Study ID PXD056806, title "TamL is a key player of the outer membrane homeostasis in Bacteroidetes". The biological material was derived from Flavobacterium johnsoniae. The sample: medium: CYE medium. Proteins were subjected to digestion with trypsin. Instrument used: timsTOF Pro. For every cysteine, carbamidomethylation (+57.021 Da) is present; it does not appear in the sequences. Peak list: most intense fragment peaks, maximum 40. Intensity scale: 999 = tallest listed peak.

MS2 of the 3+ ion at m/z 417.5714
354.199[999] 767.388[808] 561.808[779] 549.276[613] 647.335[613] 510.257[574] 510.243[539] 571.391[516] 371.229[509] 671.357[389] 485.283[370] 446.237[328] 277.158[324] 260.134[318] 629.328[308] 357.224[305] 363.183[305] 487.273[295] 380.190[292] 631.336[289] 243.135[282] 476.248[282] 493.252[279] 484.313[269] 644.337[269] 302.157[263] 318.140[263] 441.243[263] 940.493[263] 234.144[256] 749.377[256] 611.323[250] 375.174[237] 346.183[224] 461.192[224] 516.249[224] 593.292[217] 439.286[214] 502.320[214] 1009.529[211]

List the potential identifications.
KIELEKFESK, confident

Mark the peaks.
* 234.144 = y2
* 354.199 = b3-NH3
* 363.183 = y3
* 371.229 = b3
* 484.313 = b4
* 510.257 = y4
* 561.808 = y9++
* 749.377 = y6-H2O
* 767.388 = y6
* 1009.529 = y8

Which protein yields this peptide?
MutS domain V (SAMN05444388_12131, A0A1M5VZC1), residues 277 to 286.